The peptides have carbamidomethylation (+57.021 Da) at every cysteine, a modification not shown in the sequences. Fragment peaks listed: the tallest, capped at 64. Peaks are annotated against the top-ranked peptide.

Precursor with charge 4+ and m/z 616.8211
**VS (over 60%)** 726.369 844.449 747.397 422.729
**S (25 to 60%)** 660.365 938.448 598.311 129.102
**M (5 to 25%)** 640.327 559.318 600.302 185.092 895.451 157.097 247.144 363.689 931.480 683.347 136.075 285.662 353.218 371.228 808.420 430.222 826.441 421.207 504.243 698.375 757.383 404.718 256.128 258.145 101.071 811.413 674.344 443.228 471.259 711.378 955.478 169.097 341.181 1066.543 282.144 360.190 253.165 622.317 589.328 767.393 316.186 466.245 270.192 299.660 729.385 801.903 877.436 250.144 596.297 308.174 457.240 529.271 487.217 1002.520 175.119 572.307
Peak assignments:
mz,ion
726.369,b6+
844.449,y8+
747.397,y7+
422.729,y8++
660.365,y6+
938.448,b8+
598.311,b5+
640.327,int. PDKPTT
559.318,y5+
185.092,int. SP
157.097,int. SP-CO
363.689,b6++
931.480,y9+
683.347,b12++
430.222,b3+
826.441,y8-H2O+
698.375,a6+
256.128,int. PAS
101.071,imm. Q
674.344,b12-H2O++
169.097,int. PA
341.181,int. PDK
1066.543,b9+
253.165,b2-NH3+
767.393,b14++
316.186,y3+
466.245,y9++
270.192,b2+
299.660,b5++
729.385,y7-H2O+
801.903,b15-H2O++
457.240,y9-H2O++
529.271,int. PSTSR
1002.520,y10+
ID: LRCPAQPDKPTTPASPSTSRPSL
Estimated probability: 0.99
Modifications: only the fixed ones | Theoretical neutral mass: 2463.2540 Da | Precursor mass error: +0.5 ppm | Matched intensity: 69% | Bond coverage: 14 of 22 | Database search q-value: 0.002 | Protein match: Protein phosphatase 1 regulatory subunit 12B (PPP1R12B, O60237) | Residues: 721-743 | Protein's organism: Homo sapiens | Neutral mass: 2463.255 Da | Specificity: one end was not made by the enzyme | Residues the ladder does not order: L1-R2, P4-A5, P7-D8, P10-T12, S19-R20, P21-L23

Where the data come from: Derived from Homo sapiens. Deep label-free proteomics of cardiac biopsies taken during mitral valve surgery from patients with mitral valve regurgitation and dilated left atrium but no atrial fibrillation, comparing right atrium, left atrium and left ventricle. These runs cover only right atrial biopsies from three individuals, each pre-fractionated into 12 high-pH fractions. Sample details: material: right atrium biopsy; clinical group: mitral valve regurgitation; fraction: 12. Proteolysis: trypsin. Recorded with HCD fragmentation (instrument: Q Exactive).